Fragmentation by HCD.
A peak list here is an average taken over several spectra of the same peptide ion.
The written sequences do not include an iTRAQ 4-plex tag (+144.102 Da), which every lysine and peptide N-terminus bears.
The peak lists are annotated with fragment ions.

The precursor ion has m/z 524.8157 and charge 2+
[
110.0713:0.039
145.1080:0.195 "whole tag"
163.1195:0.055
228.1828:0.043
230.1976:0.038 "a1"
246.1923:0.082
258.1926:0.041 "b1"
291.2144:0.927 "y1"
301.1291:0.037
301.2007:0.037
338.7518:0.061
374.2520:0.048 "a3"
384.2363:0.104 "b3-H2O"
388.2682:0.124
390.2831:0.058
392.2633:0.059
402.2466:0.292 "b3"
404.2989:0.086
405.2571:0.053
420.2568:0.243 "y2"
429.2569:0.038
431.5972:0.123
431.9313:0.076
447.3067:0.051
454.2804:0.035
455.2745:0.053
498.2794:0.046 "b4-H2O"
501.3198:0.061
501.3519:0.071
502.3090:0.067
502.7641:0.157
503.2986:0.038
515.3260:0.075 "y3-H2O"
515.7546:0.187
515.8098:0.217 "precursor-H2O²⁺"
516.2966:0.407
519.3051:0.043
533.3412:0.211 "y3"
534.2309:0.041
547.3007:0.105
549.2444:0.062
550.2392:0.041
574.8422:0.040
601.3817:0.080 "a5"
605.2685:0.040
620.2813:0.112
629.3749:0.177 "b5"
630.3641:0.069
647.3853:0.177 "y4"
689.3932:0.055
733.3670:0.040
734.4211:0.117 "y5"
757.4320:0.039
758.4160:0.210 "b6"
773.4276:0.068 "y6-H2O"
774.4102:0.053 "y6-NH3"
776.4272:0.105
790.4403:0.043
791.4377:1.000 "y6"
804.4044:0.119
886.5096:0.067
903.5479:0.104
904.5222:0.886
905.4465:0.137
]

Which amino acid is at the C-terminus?
The residue is lysine (K).

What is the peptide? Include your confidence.
IGSNLEK
How sure: high